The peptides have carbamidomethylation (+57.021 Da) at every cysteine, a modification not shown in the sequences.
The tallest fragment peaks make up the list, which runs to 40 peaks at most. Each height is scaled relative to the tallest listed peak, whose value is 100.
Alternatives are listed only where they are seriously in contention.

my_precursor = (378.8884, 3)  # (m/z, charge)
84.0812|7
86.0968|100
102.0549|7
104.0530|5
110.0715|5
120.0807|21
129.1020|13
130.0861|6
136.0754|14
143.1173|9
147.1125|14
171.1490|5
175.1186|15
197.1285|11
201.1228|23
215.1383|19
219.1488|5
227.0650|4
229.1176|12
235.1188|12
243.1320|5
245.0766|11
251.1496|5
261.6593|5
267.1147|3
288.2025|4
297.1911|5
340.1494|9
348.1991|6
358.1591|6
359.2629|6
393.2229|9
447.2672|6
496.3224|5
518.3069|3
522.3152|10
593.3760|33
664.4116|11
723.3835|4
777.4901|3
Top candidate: IEDLAPHLVK 0.99
Formula: C52H87N13O15; Precursor mass error: -1.0 ppm; Cleavages seen: 7 of 9
Assignments:
84.0812	immonium K-NH3
86.0968	immonium L/I
102.0549	immonium E
110.0715	immonium H
129.1020	y1-H2O
130.0861	y1-NH3
147.1125	y1
201.1228	int(DL-CO)
215.1383	a2
227.0650	int(ED-H2O)
229.1176	int(DL)
235.1188	int(PH)
243.1320	b2
245.0766	int(ED)
251.1496	int(HL)
297.1911	y5²⁺
340.1494	b3-H2O
348.1991	int(PHL)
358.1591	b3
359.2629	y3
447.2672	int(PHLV)
496.3224	y4
593.3760	y5
664.4116	y6
777.4901	y7

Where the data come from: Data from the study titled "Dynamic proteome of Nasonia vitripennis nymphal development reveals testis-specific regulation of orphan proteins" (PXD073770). The material is from Nasonia vitripennis. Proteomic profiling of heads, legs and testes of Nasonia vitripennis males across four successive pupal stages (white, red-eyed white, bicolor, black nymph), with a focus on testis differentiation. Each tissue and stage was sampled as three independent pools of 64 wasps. Protease used: trypsin. Instrument | Q Exactive HF.